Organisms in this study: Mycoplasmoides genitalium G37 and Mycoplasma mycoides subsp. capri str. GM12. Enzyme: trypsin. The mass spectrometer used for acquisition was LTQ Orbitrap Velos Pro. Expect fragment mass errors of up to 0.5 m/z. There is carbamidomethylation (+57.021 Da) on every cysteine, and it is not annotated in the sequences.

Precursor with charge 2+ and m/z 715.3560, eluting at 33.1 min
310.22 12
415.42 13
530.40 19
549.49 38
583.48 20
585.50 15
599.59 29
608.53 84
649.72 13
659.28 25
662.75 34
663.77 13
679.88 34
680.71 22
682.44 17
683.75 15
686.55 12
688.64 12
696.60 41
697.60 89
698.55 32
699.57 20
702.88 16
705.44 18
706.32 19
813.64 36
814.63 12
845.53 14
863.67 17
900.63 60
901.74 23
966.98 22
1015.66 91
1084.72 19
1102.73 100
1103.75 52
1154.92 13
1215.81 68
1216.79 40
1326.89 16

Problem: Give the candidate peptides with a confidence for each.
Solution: LTLSDSTYSDTVK [0.99]

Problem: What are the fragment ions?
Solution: b3-H2O = 310.22, b4 = 415.42, b5 = 530.40, y5 = 549.49, b6-H2O or y11-H2O(2+) = 599.59, y11(2+) = 608.53, y12(2+) = 659.28, p-H2O(2+) = 706.32, y7 = 813.64, y7 13C = 814.63, b8-H2O = 863.67, y8 = 900.63, y8 13C = 901.74, y9 = 1015.66, y10-H2O = 1084.72, y10 = 1102.73, y10 13C = 1103.75, y11 = 1215.81, y11 13C = 1216.79

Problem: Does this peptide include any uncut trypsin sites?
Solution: Zero.

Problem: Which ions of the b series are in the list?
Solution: b4 and b5.

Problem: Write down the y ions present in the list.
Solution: y5, y7, y8, y9, y10, y11 and y12.